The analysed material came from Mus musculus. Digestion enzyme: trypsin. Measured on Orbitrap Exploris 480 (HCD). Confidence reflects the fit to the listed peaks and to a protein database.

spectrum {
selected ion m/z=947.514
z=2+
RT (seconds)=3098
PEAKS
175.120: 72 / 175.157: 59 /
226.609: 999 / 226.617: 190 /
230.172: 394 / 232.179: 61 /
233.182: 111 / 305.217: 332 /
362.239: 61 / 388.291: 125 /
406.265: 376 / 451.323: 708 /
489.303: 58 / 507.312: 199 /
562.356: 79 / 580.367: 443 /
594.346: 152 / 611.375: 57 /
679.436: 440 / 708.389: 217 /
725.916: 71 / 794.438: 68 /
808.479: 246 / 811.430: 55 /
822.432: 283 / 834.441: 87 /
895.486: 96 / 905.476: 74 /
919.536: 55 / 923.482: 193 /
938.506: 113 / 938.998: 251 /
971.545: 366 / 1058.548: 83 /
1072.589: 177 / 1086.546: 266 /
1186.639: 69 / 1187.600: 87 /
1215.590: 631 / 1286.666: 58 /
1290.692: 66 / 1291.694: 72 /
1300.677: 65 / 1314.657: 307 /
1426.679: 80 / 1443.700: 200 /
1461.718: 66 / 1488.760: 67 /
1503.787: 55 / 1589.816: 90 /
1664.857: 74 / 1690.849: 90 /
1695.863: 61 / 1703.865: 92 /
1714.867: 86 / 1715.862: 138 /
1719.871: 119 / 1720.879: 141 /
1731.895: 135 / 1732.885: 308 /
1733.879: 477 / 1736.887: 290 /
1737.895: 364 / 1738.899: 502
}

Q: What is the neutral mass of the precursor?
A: 1893.013 Da; that is (m/z − 1.00728) times 2.

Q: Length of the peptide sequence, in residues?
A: Residues: 11.

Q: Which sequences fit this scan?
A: (+304.21)-TTSNNTYEVEK(+304.21)
P(correct): 99%

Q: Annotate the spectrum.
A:
* 305.217 = intact tag
* 406.265 = b1
* 451.323 = y1
* 489.303 = b2-H2O
* 507.312 = b2
* 562.356 = y2-H2O
* 580.367 = y2
* 594.346 = b3
* 679.436 = y3
* 708.389 = b4
* 794.438 = a5
* 808.479 = y4
* 822.432 = b5
* 895.486 = a6
* 905.476 = b6-H2O
* 923.482 = b6
* 938.506 = p-H2O++
* 938.998 = p-NH3++
* 971.545 = y5
* 1058.548 = a7
* 1072.589 = y6
* 1086.546 = b7
* 1186.639 = y7
* 1187.600 = a8
* 1215.590 = b8
* 1286.666 = a9
* 1300.677 = y8
* 1314.657 = b9
* 1426.679 = b10-NH3
* 1443.700 = b10
* 1488.760 = y10

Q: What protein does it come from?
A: DNA-directed RNA polymerase subunit (Polr3a, B2RXC6), residues 1246 to 1256.

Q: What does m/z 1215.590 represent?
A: That's b8 at m/z 1215.590, in other words the first 8 residues (TTSNNTYE), charge 1+.

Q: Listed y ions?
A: y1, y2, y3, y4, y5, y6, y7, y8 and y10.

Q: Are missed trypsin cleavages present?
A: No missed sites.